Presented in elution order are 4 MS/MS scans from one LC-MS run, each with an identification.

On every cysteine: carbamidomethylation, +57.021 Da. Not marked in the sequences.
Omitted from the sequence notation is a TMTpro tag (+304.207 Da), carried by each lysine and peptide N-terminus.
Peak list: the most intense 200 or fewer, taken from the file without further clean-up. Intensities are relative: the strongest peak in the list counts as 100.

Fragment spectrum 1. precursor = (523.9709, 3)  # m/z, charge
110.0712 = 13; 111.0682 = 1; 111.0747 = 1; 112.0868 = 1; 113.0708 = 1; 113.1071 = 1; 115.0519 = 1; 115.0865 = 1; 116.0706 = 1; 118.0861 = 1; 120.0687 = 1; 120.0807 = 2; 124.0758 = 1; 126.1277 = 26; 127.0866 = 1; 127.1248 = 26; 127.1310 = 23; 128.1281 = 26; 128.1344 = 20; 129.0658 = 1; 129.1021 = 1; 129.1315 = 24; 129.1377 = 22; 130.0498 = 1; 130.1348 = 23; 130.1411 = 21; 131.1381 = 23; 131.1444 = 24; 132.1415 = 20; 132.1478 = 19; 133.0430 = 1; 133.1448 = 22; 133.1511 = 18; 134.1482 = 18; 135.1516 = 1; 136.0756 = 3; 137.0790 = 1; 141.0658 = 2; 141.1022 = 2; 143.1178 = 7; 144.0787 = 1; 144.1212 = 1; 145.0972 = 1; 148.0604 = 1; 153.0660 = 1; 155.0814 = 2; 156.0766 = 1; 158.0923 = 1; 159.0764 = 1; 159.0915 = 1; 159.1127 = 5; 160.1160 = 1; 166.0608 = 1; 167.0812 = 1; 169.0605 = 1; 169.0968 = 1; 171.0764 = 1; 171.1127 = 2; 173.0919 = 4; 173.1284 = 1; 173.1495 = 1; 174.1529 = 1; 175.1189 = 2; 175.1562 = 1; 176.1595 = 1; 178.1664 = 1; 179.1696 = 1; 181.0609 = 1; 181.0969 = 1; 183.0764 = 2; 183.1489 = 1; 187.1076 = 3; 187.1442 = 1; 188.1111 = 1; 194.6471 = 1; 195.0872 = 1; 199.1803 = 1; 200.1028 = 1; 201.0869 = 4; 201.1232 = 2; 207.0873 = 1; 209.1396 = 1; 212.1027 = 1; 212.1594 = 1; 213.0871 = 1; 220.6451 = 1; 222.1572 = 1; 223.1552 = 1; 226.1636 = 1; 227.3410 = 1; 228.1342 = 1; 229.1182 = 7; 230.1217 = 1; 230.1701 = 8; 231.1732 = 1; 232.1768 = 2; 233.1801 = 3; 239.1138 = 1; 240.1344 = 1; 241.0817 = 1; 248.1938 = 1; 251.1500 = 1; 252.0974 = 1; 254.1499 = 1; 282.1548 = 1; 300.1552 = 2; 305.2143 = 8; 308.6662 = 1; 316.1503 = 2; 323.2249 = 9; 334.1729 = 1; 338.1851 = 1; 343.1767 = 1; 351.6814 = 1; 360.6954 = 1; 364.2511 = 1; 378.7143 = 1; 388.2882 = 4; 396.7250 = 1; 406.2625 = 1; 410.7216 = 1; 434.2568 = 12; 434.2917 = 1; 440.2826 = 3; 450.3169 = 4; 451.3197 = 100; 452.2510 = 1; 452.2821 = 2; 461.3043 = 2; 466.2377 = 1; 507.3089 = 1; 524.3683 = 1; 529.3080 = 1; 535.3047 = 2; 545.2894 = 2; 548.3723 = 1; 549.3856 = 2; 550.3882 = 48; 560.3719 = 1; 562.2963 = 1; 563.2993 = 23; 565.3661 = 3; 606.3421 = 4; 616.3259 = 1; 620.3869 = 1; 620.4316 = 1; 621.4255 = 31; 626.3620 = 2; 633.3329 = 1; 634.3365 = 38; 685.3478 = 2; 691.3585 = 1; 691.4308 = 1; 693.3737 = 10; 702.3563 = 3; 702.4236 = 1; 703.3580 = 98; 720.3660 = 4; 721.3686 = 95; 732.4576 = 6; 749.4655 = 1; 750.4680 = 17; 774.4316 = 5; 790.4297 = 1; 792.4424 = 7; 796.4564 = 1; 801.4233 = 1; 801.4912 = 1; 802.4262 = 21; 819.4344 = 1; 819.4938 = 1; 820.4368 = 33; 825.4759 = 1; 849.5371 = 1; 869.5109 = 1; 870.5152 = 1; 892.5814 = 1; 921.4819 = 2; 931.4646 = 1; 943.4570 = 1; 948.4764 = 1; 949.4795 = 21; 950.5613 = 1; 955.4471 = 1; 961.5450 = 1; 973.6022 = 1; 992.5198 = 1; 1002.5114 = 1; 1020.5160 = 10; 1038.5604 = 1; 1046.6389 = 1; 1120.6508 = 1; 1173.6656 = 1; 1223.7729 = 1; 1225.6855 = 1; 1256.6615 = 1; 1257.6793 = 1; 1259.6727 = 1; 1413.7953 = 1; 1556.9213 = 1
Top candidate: EEASVEAVK - 99%
Mods: only the fixed ones | Calculated monoisotopic mass: 1568.8907 Da | Explained intensity: 88% | Backbone bonds with an ion: 8 of 8 | Source protein: G-protein coupled receptor-associated sorting protein 1 (Gprasp1, Q920R4) | Precursor neutral mass: 1568.891 Da | Order not shown by the fragments: none
Assignments: 126.1277 is reporter ion, 127.1248 is reporter ion, 127.1310 is reporter ion, 128.1281 is reporter ion, 128.1344 is reporter ion, 129.1315 is reporter ion, 129.1377 is reporter ion, 130.1348 is reporter ion, 130.1411 is reporter ion, 131.1381 is reporter ion, 131.1444 is reporter ion, 132.1415 is reporter ion, 132.1478 is reporter ion, 133.1448 is reporter ion, 133.1511 is reporter ion, 134.1482 is reporter ion, 135.1516 is reporter ion, 141.0658 is int AS-H2O, 143.1178 is int AV-CO, 144.1212 is int AV-CO iso1, 159.0764 is int AS, 159.1127 is int SV-CO, 160.1160 is int SV-CO iso1, 169.0968 is int SV-H2O, 171.1127 is int AV, 173.0919 is int EA-CO, 183.0764 is int EA-H2O, 187.1076 is int SV, 188.1111 is int SV iso1, 201.0869 is int EA, 201.1232 is int VE-CO, 226.1636 is y1^2, 229.1182 is int VE, 230.1217 is int VE iso1, 300.1552 is int VEA, 305.2143 is tag ion, 316.1503 is int SVE, 406.2625 is a1, 434.2568 is b1, 434.2917 is y1-NH3, 451.3197 is y1, 535.3047 is a2, 545.2894 is b2-H2O, 550.3882 is y2, 563.2993 is b2, 606.3421 is a3, 616.3259 is b3-H2O, 621.4255 is y3, 634.3365 is b3, 693.3737 is a4, 703.3580 is b4-H2O, 721.3686 is b4, 732.4576 is y4-H2O, 750.4680 is y4, 792.4424 is a5, 802.4262 is b5-H2O, 820.4368 is b5, 849.5371 is y5, 921.4819 is a6, 931.4646 is b6-H2O, 949.4795 is b6, 992.5198 is a7, 1002.5114 is b7-H2O, 1020.5160 is b7

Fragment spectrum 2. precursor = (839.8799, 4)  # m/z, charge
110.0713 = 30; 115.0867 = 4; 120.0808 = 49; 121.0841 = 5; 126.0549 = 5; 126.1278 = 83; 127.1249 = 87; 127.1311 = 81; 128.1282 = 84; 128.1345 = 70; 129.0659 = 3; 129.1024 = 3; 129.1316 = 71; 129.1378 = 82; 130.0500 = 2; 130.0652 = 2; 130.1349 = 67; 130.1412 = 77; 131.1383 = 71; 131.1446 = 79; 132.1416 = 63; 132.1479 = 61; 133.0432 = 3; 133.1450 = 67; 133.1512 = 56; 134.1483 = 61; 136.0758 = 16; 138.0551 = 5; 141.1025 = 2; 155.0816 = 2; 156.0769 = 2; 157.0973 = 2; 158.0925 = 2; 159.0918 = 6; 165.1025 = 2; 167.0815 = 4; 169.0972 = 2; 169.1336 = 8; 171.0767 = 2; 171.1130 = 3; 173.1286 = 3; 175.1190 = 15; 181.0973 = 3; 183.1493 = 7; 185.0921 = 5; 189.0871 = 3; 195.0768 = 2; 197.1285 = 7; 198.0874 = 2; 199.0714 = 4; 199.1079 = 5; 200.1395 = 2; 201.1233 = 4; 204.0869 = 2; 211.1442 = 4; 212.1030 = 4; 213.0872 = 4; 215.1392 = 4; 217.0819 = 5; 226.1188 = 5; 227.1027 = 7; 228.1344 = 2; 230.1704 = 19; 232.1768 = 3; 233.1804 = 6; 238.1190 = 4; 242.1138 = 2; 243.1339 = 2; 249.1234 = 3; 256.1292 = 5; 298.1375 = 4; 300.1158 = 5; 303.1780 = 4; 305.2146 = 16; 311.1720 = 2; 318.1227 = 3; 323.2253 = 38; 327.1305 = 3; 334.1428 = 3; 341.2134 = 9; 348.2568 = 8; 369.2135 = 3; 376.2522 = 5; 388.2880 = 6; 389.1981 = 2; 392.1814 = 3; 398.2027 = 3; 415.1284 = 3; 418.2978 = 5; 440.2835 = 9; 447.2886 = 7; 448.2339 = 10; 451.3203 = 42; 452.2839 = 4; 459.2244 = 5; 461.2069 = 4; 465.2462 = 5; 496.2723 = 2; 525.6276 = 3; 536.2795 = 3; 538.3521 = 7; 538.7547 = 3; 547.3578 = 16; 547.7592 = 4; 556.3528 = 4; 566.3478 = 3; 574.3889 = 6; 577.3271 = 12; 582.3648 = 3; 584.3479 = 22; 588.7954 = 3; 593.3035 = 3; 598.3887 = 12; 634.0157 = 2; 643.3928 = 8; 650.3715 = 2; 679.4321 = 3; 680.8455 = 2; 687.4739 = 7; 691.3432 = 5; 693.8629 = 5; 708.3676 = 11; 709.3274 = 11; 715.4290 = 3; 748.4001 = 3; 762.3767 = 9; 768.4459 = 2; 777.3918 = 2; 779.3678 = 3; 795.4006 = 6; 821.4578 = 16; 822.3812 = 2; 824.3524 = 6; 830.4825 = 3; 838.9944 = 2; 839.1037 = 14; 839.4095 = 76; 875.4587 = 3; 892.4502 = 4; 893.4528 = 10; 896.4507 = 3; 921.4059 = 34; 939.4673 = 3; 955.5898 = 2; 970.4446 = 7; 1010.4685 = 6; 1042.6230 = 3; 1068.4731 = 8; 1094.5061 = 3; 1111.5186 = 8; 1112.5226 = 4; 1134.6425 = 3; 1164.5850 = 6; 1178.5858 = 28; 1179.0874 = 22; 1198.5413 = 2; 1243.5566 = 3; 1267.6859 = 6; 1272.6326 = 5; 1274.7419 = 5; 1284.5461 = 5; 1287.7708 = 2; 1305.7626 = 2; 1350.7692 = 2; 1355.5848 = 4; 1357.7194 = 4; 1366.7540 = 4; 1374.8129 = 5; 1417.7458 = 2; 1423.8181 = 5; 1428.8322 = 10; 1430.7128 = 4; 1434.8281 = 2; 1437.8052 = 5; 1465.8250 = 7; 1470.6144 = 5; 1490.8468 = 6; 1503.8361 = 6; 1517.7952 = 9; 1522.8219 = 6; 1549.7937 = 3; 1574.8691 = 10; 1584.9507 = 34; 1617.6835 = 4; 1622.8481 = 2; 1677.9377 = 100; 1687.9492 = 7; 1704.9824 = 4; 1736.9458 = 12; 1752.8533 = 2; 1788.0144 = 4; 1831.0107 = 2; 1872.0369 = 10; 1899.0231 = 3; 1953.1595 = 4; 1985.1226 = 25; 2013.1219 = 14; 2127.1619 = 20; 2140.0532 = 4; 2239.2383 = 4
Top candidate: GSQMSTDTMVSNPVFDASEFPDNYEAGR - 90%
Mods: only the fixed ones | Calculated monoisotopic mass: 3355.4934 Da | Explained intensity: 55% | Backbone bonds with an ion: 15 of 27 | Precursor neutral mass: 3355.490 Da | Order not shown by the fragments: G1-Q3, D7-M9, V10-V14, S18-E19, N23-E25, A26-G27
Assignments: 120.0808 is immonium F, 121.0841 is immonium F iso1, 126.1278 is reporter ion, 127.1249 is reporter ion, 127.1311 is reporter ion, 128.1282 is reporter ion, 128.1345 is reporter ion, 129.1316 is reporter ion, 129.1378 is reporter ion, 130.1349 is reporter ion, 130.1412 is reporter ion, 131.1383 is reporter ion, 131.1446 is reporter ion, 132.1416 is reporter ion, 132.1479 is reporter ion, 133.1450 is reporter ion, 133.1512 is reporter ion, 134.1483 is reporter ion, 136.0758 is immonium Y, 158.0925 is y1-NH3, 175.1190 is y1, 303.1780 is y3, 305.2146 is tag ion, 461.2069 is y8^2, 577.3271 is b3, 691.3432 is b4-NH3, 708.3676 is b4, 709.3274 is y6, 777.3918 is b5-H2O, 795.4006 is b5, 824.3524 is y7, 896.4507 is b6, 921.4059 is y8, 1068.4731 is y9, 1094.5061 is b8-H2O, 1243.5566 is b9, 1284.5461 is y11, 1355.5848 is y12, 1470.6144 is y13, 1617.6835 is y14

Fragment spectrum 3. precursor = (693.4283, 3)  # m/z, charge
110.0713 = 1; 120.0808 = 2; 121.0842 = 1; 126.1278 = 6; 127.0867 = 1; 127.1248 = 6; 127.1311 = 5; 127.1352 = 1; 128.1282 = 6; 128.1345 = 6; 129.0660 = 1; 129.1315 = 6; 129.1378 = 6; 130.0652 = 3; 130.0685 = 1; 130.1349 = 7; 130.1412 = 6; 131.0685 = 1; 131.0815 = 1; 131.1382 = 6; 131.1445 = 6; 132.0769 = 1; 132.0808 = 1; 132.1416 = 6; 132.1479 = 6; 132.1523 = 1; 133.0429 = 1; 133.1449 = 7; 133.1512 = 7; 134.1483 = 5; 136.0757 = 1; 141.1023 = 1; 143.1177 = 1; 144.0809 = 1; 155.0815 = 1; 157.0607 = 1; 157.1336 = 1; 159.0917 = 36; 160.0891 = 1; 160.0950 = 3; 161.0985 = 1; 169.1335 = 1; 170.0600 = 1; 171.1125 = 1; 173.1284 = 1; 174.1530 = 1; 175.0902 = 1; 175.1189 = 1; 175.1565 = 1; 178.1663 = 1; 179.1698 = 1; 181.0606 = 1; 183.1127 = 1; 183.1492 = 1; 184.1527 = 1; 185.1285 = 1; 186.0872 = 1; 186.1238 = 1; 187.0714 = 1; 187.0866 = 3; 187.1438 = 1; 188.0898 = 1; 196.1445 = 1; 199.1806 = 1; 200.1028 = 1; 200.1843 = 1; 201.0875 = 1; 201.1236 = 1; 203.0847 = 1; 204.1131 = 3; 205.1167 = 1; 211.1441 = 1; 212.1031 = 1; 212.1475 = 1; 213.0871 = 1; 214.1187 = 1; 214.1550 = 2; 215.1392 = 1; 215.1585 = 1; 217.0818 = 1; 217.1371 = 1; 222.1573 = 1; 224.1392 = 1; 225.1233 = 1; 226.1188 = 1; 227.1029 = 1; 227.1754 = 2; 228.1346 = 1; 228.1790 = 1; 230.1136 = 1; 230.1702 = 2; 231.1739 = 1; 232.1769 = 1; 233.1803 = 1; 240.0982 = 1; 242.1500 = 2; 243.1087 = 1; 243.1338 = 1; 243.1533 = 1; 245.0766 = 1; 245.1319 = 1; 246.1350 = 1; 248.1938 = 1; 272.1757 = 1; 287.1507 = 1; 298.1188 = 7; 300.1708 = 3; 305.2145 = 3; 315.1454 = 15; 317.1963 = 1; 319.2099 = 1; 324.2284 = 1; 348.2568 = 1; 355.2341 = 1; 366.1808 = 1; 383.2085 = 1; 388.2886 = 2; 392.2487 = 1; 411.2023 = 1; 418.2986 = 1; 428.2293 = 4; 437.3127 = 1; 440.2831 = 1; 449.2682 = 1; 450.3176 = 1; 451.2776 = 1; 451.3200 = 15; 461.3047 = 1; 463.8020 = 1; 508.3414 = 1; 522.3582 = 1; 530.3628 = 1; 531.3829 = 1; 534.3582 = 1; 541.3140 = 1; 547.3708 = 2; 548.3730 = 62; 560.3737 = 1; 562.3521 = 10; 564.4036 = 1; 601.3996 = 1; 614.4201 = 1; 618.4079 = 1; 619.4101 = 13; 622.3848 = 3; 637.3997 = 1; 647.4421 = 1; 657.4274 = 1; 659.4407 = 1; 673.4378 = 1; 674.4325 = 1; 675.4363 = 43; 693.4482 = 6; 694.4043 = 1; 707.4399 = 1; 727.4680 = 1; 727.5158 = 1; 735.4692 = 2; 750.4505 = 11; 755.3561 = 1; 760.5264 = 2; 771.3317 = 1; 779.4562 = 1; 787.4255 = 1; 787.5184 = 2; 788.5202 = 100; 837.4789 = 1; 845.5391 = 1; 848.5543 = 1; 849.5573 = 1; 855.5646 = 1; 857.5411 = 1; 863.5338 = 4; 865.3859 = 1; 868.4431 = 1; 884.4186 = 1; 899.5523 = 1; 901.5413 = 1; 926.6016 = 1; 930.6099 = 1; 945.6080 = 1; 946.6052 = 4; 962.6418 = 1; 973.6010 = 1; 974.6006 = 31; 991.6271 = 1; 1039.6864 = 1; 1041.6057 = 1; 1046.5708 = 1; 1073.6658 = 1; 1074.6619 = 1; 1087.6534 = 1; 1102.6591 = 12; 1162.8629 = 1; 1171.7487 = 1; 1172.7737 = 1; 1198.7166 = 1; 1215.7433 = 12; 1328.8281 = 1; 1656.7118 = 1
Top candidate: SGLLLWQLLMAPK - 99%
Mods: only the fixed ones | Calculated monoisotopic mass: 2077.2619 Da | Explained intensity: 86% | Backbone bonds with an ion: 12 of 12 | Precursor neutral mass: 2077.263 Da | Order not shown by the fragments: none
Assignments: 126.1278 is reporter ion, 127.1248 is reporter ion, 127.1311 is reporter ion, 127.1352 is reporter ion, 128.1282 is reporter ion, 128.1345 is reporter ion, 129.1315 is reporter ion, 129.1378 is reporter ion, 130.1349 is reporter ion, 130.1412 is reporter ion, 131.1382 is reporter ion, 131.1445 is reporter ion, 132.1416 is reporter ion, 132.1479 is reporter ion, 132.1523 is reporter ion, 133.1449 is reporter ion, 133.1512 is reporter ion, 134.1483 is reporter ion, 143.1177 is int GL-CO, 159.0917 is immonium W, 160.0950 is immonium W iso1, 161.0985 is immonium W iso2, 171.1125 is int GL, 175.0902 is int MA-CO, 199.1806 is int LL-CO, 200.1843 is int LL-CO iso1, 203.0847 is int MA, 214.1550 is int QL-CO, 215.1585 is int QL-CO iso1, 217.1371 is int LM-CO, 227.1754 is int LL, 228.1790 is int LL iso1, 242.1500 is int QL, 243.1533 is int QL iso1, 245.1319 is int LM, 246.1350 is int LM iso1, 272.1757 is int LW-CO, 287.1507 is int WQ-CO, 300.1708 is int LW, 305.2145 is tag ion, 315.1454 is int WQ, 355.2341 is int QLL, 392.2487 is b1, 428.2293 is int LWQ, 449.2682 is b2, 451.3200 is y1, 530.3628 is y2-H2O, 534.3582 is a3, 541.3140 is int LLWQ, 548.3730 is y2, 562.3521 is b3, 601.3996 is y3-H2O, 619.4101 is y3, 647.4421 is a4, 657.4274 is b4-H2O, 675.4363 is b4, 750.4505 is y4, 760.5264 is a5, 788.5202 is b5, 863.5338 is y5, 946.6052 is a6, 974.6006 is b6, 1074.6619 is a7, 1087.6534 is y7-NH3, 1102.6591 is b7, 1198.7166 is b8-NH3, 1215.7433 is b8, 1328.8281 is b9

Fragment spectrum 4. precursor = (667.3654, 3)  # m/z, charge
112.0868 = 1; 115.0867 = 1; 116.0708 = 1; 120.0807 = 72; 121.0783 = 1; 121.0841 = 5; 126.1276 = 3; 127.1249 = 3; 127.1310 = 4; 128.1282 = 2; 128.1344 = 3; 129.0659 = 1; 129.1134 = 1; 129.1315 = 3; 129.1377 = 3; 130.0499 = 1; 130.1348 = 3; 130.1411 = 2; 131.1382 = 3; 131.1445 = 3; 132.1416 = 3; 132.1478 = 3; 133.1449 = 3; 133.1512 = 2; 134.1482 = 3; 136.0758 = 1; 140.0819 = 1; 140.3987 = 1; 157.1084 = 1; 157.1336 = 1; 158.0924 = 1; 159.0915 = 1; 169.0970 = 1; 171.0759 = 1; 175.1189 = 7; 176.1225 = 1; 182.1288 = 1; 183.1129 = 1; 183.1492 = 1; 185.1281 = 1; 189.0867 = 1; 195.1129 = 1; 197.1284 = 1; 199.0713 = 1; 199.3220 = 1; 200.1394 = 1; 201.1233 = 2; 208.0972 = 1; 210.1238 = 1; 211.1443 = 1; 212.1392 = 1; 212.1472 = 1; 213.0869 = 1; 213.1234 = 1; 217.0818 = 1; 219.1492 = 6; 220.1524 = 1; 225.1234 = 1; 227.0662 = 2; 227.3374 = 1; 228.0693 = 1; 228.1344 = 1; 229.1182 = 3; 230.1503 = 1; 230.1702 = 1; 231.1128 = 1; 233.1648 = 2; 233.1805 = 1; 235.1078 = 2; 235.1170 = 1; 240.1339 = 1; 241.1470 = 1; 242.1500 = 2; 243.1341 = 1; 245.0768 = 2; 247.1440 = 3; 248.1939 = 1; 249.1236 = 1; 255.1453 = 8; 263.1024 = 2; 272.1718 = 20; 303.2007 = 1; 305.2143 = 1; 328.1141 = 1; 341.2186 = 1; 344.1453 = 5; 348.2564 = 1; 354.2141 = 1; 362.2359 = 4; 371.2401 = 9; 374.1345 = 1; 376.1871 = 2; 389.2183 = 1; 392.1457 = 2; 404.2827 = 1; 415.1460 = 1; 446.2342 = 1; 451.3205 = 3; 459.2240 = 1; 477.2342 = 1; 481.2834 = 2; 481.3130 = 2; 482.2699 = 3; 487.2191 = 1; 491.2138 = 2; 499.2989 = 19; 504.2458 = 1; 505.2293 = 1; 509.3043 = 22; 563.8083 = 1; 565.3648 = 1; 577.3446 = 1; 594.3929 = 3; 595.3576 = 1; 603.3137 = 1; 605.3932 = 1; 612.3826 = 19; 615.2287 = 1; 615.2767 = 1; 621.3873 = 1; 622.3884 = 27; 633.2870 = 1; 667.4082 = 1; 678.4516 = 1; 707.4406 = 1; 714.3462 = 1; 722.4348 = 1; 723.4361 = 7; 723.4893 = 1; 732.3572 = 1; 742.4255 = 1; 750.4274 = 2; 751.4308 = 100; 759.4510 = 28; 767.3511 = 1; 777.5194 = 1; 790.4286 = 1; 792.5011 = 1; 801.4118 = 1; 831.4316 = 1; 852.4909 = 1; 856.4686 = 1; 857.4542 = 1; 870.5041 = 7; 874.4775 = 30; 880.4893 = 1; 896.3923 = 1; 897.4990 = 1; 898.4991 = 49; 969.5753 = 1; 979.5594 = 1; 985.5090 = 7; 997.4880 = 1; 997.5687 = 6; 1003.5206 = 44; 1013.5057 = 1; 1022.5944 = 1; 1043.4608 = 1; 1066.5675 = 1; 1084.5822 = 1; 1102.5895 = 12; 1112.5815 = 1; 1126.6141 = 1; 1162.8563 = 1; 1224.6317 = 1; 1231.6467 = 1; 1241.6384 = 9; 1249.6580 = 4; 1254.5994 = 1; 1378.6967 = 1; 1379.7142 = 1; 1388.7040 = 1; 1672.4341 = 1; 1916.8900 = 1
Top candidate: GFLEFVEDFIQVPR - 99%
Mods: only the fixed ones | Calculated monoisotopic mass: 1999.0740 Da | Explained intensity: 93% | Backbone bonds with an ion: 13 of 13 | Precursor neutral mass: 1999.074 Da | Order not shown by the fragments: none
Assignments: 112.0868 is immonium R-NH3, 120.0807 is immonium F, 121.0841 is immonium F iso1, 126.1276 is reporter ion, 127.1249 is reporter ion, 127.1310 is reporter ion, 128.1282 is reporter ion, 128.1344 is reporter ion, 129.1134 is immonium R, 129.1315 is reporter ion, 129.1377 is reporter ion, 130.1348 is reporter ion, 130.1411 is reporter ion, 131.1382 is reporter ion, 131.1445 is reporter ion, 132.1416 is reporter ion, 132.1478 is reporter ion, 133.1449 is reporter ion, 133.1512 is reporter ion, 134.1482 is reporter ion, 157.1084 is y1-H2O, 158.0924 is y1-NH3, 175.1189 is y1, 176.1225 is y1 iso1, 197.1284 is int VP, 200.1394 is int QV-CO, 201.1233 is int VE-CO, 217.0818 is int ED-CO, 219.1492 is int FV-CO, 220.1524 is int FV-CO iso1, 225.1234 is int LE-H2O, 227.0662 is int ED-H2O, 228.0693 is int ED-H2O iso1, 228.1344 is int QV, 229.1182 is int VE, 235.1078 is int DF-CO, 242.1500 is int IQ, 243.1341 is int LE, 245.0768 is int ED, 247.1440 is int FV, 255.1453 is y2-NH3, 263.1024 is int DF, 272.1718 is y2, 305.2143 is tag ion, 341.2186 is int IQV, 344.1453 is int VED, 354.2141 is y3-NH3, 362.2359 is b1, 371.2401 is y3, 374.1345 is int EDF-H2O, 376.1871 is int EFV, 389.2183 is int FIQ, 392.1457 is int EDF, 481.3130 is a2, 482.2699 is y4-NH3, 491.2138 is int FVED, 499.2989 is y4, 504.2458 is int DFIQ, 505.2293 is int EFVE, 509.3043 is b2, 594.3929 is a3, 595.3576 is y5-NH3, 612.3826 is y5, 622.3884 is b3, 723.4361 is a4, 742.4255 is y6-NH3, 751.4308 is b4, 759.4510 is y6, 856.4686 is y7-H2O, 857.4542 is y7-NH3, 870.5041 is a5, 874.4775 is y7, 880.4893 is b5-H2O, 898.4991 is b5, 969.5753 is a6, 979.5594 is b6-H2O, 985.5090 is y8-H2O, 997.5687 is b6, 1003.5206 is y8, 1084.5822 is y9-H2O, 1102.5895 is y9, 1126.6141 is b7, 1231.6467 is y10-H2O, 1241.6384 is b8, 1249.6580 is y10, 1378.6967 is y11, 1388.7040 is b9

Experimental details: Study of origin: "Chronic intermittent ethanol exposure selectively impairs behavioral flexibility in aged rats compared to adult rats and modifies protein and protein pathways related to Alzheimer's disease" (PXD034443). The sample is from Rattus norvegicus. Sample conditions: material: hippocampus; time: young adult (8 weeks old at start); tmt mix: ethanol gavage and water gavage rats; fraction: 13. The enzyme used for digestion was trypsin. Instrument | Q Exactive HF.